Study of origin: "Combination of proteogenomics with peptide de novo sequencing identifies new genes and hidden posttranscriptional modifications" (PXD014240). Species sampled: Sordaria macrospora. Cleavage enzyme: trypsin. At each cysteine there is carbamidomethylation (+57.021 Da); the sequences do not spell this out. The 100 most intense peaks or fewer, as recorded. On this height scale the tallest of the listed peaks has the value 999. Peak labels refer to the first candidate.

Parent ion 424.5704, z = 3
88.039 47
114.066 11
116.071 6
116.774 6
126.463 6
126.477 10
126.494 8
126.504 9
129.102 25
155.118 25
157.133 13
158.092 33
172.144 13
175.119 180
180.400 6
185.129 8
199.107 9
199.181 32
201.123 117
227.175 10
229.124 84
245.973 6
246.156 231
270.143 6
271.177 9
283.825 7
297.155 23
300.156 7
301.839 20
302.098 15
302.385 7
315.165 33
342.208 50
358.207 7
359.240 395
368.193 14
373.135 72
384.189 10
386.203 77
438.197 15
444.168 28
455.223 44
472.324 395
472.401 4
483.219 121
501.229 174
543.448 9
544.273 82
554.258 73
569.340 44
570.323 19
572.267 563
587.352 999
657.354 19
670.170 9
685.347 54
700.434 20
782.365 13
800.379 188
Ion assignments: 587.352 y5, 572.267 b6, 472.324 y4, 359.240 y3, 246.156 y2, 800.379 b8, 175.119 y1, 501.229 b5, 483.219 b5-18, 544.273 a6, 386.203 b4, 554.258 b6-18, 373.135 internal ADAD, 685.347 b7, 88.039 D immonium, 569.340 y5-18, 158.092 y1-17, 315.165 b3, 199.181 internal LI-28, 297.155 b3-18, 700.434 y6, 570.323 y5-17, 657.354 a7, 302.098 internal DAD, 368.193 b4-18, 782.365 b8-18, 172.144 a2, 157.133 internal AI-28, 227.175 internal LI, 185.129 internal AI, 358.207 a4, 300.156 internal DAI
Putative peptide: KADADAIDLIAR
Chance of being right: 99%
Mods: none | Theoretical neutral mass: 1270.6881 Da | Precursor error: +1.0 ppm | Bonds covered: 9 of 11 | Organism: Sordaria macrospora | Observed mass: 1270.689 Da